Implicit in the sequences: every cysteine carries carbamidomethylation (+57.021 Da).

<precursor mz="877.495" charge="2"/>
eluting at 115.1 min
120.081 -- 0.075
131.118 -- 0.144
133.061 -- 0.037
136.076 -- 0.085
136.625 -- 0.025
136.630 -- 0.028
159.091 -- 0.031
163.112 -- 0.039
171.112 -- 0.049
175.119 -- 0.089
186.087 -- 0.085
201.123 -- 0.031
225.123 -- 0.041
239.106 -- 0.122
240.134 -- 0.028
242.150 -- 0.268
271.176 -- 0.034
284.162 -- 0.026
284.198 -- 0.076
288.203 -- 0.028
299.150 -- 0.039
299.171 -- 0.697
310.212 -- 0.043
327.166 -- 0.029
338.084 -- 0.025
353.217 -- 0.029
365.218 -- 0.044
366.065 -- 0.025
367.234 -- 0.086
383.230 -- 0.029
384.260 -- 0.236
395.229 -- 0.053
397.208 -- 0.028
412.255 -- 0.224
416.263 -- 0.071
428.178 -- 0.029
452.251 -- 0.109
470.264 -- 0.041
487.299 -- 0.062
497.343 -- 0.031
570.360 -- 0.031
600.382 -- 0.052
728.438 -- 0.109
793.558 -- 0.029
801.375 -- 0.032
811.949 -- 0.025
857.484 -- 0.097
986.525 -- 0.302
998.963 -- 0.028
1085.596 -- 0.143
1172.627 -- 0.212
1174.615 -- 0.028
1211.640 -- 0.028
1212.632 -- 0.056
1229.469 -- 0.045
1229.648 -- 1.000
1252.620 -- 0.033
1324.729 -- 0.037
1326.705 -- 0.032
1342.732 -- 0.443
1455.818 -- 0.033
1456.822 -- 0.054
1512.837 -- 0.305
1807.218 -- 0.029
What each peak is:
y1+: 175.119
y2+: 288.203
y3+: 416.263
y4+: 487.299
y5+: 600.382
y6+: 728.438
y7+: 857.484
y8+: 986.525
y9+: 1085.596
y10+: 1172.627
y11+: 1229.648
y12+: 1342.732
y13+: 1455.818
y14+: 1512.837
b2+: 242.150
b3+: 299.171
b4+: 412.255
y11-H2O+: 1211.640
y11-NH3+: 1212.632
y12-H2O+: 1324.729
y15-H2O++: 811.949
b2-NH3+: 225.123
b4-NH3+: 395.229
a3+: 271.176
a4+: 384.260
int. GL: 171.112
int. QG: 186.087
int. GLI: 284.198
y13+ isotope: 1456.822
Proposed sequence: IQGLIGSVEEQLAQLR
Estimated confidence: high
Alternative assignments: n/a
PTMs: none
Elemental formula: C76H132N22O25
Matched intensity: 76%
Bond coverage: 14 of 15
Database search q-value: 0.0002
Neutral mass: 1752.975 Da
Residues whose order the peaks leave open: I1-Q2

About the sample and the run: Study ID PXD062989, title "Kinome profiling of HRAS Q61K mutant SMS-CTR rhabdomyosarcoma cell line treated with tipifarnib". Organism of origin: Homo sapiens. Sample conditions: strain: SMS-CTR; material: rhabdomyosarcoma cell line; genotype: HRAS Q61K mutant; extract: multiplexed kinase inhibitor bead enrichment. The peptides come from proteins digested with trypsin. Instrument and fragmentation method: Q Exactive HF, HCD.